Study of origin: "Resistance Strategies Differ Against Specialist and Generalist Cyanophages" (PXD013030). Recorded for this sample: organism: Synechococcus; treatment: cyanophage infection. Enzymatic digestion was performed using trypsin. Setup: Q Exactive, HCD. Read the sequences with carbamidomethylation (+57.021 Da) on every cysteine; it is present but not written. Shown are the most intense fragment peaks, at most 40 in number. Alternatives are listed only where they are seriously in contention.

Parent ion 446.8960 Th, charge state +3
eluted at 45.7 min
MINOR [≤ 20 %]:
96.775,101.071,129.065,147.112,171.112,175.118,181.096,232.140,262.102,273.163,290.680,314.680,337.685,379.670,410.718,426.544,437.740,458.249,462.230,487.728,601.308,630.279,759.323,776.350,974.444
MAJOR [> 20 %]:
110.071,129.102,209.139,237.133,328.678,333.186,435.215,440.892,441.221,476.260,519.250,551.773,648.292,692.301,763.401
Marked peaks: 175.118 is y1, 232.140 is y2, 333.186 is y3, 462.230 is y4, 519.250 is y5, 648.292 is y6, 776.350 is y7, 974.444 is y9, 487.728 is y9^2, 551.773 is y10^2, 601.308 is y11^2, 237.133 is b2, 410.718 is b7^2, 630.279 is y6-18, 759.323 is y7-17, 379.670 is y7-18^2, 273.163 is b5-18^2, 337.685 is b6-17^2, 209.139 is a2, 440.892 is prec-18^3, 441.221 is prec-17^3, 101.071 is imm Q, 110.071 is imm H
Peptide matches:
  HVKPTQEGETGR (99%)
Theoretical neutral mass: 1337.6688 Da | Bond coverage: 10 of 11 | Measured neutral mass: 1337.666 Da | Stretches of unproven order: P4-T5